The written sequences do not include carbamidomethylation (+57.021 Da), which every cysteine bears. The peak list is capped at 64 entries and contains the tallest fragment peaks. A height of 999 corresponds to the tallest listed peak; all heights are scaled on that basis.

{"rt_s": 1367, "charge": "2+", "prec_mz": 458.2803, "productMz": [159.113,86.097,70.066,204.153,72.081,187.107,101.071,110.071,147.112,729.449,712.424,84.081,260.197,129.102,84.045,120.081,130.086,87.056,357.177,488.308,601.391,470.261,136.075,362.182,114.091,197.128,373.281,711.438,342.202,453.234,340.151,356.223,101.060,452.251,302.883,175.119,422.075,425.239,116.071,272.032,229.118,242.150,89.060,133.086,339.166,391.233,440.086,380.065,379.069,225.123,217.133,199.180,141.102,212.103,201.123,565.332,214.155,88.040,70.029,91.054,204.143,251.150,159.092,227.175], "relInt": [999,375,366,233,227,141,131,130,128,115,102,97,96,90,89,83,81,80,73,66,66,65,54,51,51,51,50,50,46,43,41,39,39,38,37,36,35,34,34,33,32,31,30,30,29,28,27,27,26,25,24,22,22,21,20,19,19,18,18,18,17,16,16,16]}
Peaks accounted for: [(72.081, "imm(V)"), (84.045, "imm(Q-NH3)"), (84.081, "imm(K-NH3)"), (86.097, "imm(L/I)"), (88.040, "imm(D)"), (101.071, "imm(Q)"), (129.102, "y1-H2O+"), (130.086, "y1-NH3+"), (147.112, "y1+"), (159.113, "a2+"), (187.107, "b2+"), (199.180, "int. LL-CO"), (201.123, "int. ID-CO"), (214.155, "int. QI-CO"), (227.175, "int. LL"), (229.118, "int. ID"), (242.150, "int. QI"), (260.197, "y2+"), (342.202, "int. IDL"), (356.223, "y6-H2O++"), (357.177, "int. QID"), (373.281, "y3+"), (470.261, "int. QIDL"), (488.308, "y4+"), (601.391, "y5+"), (711.438, "y6-H2O+"), (712.424, "y6-NH3+"), (729.449, "y6+")]
Best match: SVQIDLLK
Probability correct: 99%
Formula: C41H74N10O13; Precursor mass error: +2.6 ppm; Intensity explained: 64%; Bond coverage: 6 of 7; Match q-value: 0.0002; Taxon: Mus musculus; Measured neutral mass: 914.546 Da; Residues the ladder does not order: S1-V2

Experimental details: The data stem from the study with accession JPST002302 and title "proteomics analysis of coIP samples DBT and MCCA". The sample originates from Mus musculus. Sample conditions: genotype: wild type; treatment: IgG control pull-down. Digestion of the proteins employed trypsin. Mass spectrometer: Q Exactive. Fragmentation method: HCD.